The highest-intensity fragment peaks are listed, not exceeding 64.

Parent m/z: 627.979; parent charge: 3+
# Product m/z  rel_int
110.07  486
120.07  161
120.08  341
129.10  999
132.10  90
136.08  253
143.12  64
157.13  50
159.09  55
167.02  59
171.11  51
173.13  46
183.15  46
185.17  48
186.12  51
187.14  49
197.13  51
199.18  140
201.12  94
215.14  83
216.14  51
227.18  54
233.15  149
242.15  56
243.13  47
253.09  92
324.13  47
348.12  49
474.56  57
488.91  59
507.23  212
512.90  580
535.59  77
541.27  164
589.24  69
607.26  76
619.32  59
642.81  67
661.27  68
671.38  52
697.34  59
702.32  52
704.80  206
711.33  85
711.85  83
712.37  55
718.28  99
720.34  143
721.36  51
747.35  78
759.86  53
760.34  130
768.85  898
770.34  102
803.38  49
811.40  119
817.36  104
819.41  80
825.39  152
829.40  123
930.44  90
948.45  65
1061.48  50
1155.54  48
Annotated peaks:
120.07: y1+ +T
233.15: y2+ +L
216.14: b2+ +KS
607.26: b5+ +MEM
720.34: b6+ +L
819.41: b7+ +V
948.45: b8+ +E
642.81: b11++ +HQA
711.33: b12++ +H
768.85: b13++ +D
825.39: b14++ +I
215.14: y2-H2O+
589.24: b5-H2O+
930.44: b8-H2O+
760.34: b13-NH3++
324.13: internal-AHD
348.12: internal-SME
110.07: immonium H
Proposed peptide: KSMEMLVEHQAHDILT
Match confidence: 99%
Calculated monoisotopic mass: 1880.9125 Da; Explained intensity: 35%; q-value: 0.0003; Protein: 26S proteasome non-ATPase regulatory subunit 13 (PSMD13, Q9UNM6); Position in protein: 361-376; Species: Homo sapiens; Residues the ladder does not order: K1-S2, M3-M5, H9-A11

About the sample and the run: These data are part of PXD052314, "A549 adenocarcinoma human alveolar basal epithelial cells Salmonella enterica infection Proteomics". Organisms in this study: Escherichia coli and Homo sapiens. Sample details: strain: A549; material: cells. Enzyme: none (no digestion step). Spectra from Orbitrap Exploris 480, fragmentation method HCD.